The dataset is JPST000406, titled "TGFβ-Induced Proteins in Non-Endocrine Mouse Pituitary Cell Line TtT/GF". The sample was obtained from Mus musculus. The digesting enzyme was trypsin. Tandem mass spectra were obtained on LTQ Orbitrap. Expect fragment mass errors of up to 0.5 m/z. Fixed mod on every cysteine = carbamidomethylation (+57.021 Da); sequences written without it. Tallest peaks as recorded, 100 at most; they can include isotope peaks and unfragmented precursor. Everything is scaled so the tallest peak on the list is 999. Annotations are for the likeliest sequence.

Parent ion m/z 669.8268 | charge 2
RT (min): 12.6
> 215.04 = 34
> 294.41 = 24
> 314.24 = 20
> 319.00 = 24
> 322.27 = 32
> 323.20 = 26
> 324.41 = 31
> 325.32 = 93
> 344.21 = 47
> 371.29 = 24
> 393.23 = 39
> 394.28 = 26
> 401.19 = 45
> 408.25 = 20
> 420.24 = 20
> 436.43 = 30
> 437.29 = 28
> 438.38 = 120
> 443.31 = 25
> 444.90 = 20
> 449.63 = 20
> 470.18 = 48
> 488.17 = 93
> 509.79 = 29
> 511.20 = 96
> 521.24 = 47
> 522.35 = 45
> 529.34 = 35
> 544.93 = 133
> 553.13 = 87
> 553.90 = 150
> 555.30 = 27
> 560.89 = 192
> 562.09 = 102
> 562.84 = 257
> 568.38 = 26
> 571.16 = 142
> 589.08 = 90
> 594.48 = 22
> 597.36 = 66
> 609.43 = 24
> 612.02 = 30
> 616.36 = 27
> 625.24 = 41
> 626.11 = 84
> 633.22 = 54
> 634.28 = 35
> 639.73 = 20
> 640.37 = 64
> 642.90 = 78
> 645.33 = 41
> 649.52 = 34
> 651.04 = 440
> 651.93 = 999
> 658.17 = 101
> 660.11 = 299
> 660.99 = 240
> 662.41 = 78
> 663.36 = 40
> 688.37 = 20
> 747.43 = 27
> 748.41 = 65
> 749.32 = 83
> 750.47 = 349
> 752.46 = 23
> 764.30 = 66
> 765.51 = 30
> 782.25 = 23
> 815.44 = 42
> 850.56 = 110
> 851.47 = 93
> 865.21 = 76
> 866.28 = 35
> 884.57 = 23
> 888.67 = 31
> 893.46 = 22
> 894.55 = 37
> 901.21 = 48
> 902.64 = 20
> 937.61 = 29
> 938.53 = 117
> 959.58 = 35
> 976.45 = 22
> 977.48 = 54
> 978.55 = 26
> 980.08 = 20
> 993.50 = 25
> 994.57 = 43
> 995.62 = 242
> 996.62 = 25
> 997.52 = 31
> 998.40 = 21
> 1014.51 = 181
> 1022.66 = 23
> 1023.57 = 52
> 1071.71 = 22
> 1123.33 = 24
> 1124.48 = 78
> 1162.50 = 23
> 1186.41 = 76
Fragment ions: 325.32 [y3 +GDK(+6.02)] | 438.38 [y4 +I] | 750.47 [y7 +SPQ] | 938.53 [y9 +ST] | 995.62 [y10 +G] | 562.84 [y11²⁺ +E] | 215.04 [b2 +DV] | 344.21 [b3 +E] | 401.19 [b4 +G] | 488.17 [b5 +S] | 589.08 [b6 +T] | 1014.51 [b10] | 645.33 [y6-H2O] | 977.48 [y10-H2O] | 553.90 [y11-H2O²⁺] | 470.18 [b5-H2O] | 571.16 [b6-H2O] | 658.17 [b7-H2O] | 997.52 [b10-NH3] | 998.40 [b10-NH3 13C]
Candidate: DVEGSTSPQIGDK(+6.02) (confidence 99%)
Mods: a heavy SILAC label on K13 | Molecular formula: C48[13C]6H89N15O24 | Calculated monoisotopic mass: 1337.6406 Da | Mass error: -1.2 ppm | Matched intensity: 30% | Cleavages seen: 7 of 12 | Protein: Cold shock domain-containing protein E1 (Csde1, Q91W50) | Protein positions: 476-488 | Protein's organism: Mus musculus | Measured neutral mass: 1337.639 Da